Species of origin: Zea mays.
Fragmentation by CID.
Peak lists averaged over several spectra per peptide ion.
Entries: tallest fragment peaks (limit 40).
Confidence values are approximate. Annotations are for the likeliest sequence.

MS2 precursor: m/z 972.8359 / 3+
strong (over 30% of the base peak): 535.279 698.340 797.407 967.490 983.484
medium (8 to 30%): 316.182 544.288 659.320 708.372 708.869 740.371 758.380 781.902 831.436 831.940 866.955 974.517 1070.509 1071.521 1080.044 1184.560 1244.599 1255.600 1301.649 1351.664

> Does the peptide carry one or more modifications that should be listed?
No modifications to list.

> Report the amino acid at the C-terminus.
Lysine (K)

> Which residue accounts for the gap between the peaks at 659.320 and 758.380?
Delta = 99.060; match: valine (V) (residue mass 99.068).

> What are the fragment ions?
535.28 = y4, 698.34 = y5, 797.41 = y6, 983.48 = y7, 1070.51 = y8, 1184.56 = y9, 1255.60 = y10, 1080.04 = y19^2, 1244.60 = y22^2, 1351.66 = y24^2, 316.18 = b3, 544.29 = b5, 659.32 = b6, 758.38 = b7, 708.37 = b14^2, 781.90 = b15^2, 831.44 = b16^2, 866.96 = b17^2, 967.49 = b19^2, 1071.52 = y19-17^2, 740.37 = b7-18, 708.87 = b14^2+i, 831.94 = b16^2+i

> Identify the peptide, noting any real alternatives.
TITIDDVPGHGPIVFVANSWVYPQYK 99%

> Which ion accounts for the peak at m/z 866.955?
The m/z 866.955 peak is b17^2, meaning the first 17 residues (TITIDDVPGHGPIVFVA), charge 2+.

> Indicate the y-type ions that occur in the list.
y4, y5, y6, y7, y8, y9, y10, y19, y22 and y24.

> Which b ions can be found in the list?
b3, b5, b6, b7, b14, b15, b16, b17 and b19.